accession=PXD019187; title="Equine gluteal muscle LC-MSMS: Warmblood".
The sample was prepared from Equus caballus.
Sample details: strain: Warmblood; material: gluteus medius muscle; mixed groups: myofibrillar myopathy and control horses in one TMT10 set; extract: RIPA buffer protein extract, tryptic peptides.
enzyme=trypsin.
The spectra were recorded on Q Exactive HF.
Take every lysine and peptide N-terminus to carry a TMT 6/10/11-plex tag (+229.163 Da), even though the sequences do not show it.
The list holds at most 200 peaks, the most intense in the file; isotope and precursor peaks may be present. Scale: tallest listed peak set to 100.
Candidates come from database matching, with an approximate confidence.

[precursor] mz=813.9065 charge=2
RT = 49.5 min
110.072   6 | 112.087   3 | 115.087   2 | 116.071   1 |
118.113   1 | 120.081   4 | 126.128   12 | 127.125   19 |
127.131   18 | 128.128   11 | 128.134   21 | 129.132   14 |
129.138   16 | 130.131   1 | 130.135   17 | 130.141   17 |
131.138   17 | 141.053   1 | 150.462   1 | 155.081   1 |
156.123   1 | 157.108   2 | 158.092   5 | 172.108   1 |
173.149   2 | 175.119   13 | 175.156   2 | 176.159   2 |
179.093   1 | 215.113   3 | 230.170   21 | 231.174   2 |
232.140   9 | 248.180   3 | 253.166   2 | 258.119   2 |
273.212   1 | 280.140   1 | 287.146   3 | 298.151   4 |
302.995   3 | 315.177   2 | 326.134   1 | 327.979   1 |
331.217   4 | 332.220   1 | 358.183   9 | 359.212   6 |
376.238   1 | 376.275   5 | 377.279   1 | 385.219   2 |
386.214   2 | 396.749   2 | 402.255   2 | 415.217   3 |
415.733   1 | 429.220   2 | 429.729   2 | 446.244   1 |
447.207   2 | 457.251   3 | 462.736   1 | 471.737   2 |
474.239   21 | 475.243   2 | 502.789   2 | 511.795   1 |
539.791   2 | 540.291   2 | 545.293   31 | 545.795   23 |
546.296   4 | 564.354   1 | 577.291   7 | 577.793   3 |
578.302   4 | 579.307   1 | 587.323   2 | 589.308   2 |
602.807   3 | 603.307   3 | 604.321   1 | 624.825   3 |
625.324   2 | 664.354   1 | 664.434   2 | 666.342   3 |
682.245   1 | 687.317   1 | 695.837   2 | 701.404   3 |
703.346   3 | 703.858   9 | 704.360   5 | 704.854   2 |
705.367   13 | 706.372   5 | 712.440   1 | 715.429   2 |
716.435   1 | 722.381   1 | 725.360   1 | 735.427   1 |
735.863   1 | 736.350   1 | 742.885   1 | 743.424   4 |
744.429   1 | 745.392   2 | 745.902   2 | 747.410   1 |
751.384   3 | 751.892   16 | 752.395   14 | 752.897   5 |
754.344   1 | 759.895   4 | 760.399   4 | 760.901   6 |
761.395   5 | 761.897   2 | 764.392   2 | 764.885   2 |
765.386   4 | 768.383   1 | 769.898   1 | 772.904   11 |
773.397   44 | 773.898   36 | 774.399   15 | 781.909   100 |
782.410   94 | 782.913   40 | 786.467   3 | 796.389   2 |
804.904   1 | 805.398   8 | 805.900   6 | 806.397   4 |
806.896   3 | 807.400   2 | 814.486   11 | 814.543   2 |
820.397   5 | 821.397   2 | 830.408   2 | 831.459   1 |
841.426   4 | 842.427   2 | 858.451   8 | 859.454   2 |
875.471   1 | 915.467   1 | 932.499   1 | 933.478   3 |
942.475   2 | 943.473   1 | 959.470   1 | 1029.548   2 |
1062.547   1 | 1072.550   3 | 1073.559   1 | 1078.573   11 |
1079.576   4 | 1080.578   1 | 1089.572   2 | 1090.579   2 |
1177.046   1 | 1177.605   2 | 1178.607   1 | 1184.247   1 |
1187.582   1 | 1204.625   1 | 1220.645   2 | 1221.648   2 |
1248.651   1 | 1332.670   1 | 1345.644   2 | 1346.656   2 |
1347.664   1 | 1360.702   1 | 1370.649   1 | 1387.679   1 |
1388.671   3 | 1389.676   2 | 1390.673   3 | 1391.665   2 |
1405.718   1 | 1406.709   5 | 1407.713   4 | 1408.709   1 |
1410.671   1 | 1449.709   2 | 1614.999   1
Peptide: EDLRDTFAAM[+15.9949]GR (high, 99%)
Mods: oxidation on M10; Molecular formula: C65[13C]4H112N19[15N]O23S; Bond coverage: 9 of 11; Source protein: Myosin light chain 11 (MYL11, A0A9L0RRT1); Residues: 78-89; Protein's organism: Equus caballus; Measured neutral mass: 1625.798 Da; Stretches of unproven order: T6-A8
Assigned peaks: 112.087 immonium R-NH3, 120.081 immonium F, 126.128 tag reporter, 127.125 tag reporter, 127.131 tag reporter, 128.128 tag reporter, 128.134 tag reporter, 129.132 tag reporter, 129.138 tag reporter, 130.131 tag reporter, 130.135 tag reporter, 130.141 tag reporter, 131.138 tag reporter, 157.108 y1-H2O, 158.092 y1-NH3, 175.119 y1, 215.113 y2-NH3, 230.170 cleaved tag, 231.174 cleaved tag isotope, 232.140 y2, 315.177 y3-CH4SO, 331.217 a1, 332.220 a1 isotope, 359.212 b1, 386.214 y4-CH4SO, 446.244 a2, 457.251 y5-CH4SO, 471.737 b6-NH3++, 474.239 b2, 475.243 b2 isotope, 545.293 y10-CH4SO++, 545.795 y10-CH4SO++ isotope, 546.296 y10-CH4SO++ 2nd isotope, 577.291 y10++, 577.793 y10++ isotope, 587.323 b3, 589.308 b8++, 604.321 y6-CH4SO, 624.825 b9++, 625.324 b9++ isotope, 705.367 y7-CH4SO, 706.372 y7-CH4SO isotope, 715.429 a4, 716.435 a4 isotope, 743.424 b4, 744.429 b4 isotope, 781.909 precursor-CH4SO++, 782.410 precursor-CH4SO++ isotope, 782.913 precursor-CH4SO++ 2nd isotope, 804.904 precursor-H2O++, 805.398 precursor-NH3++, 805.900 precursor-NH3++ isotope, 806.397 precursor-NH3++ 2nd isotope, 806.896 precursor-NH3++ 3rd isotope, 820.397 y8-CH4SO, 821.397 y8-CH4SO isotope, 841.426 b5-NH3, 842.427 b5-NH3 isotope, 858.451 b5, 859.454 b5 isotope, 942.475 b6-NH3, 943.473 b6-NH3 isotope, 1089.572 y10-CH4SO, 1090.579 y10-CH4SO isotope, 1177.605 b8, 1178.607 b8 isotope, 1220.645 a9, 1221.648 a9 isotope, 1248.651 b9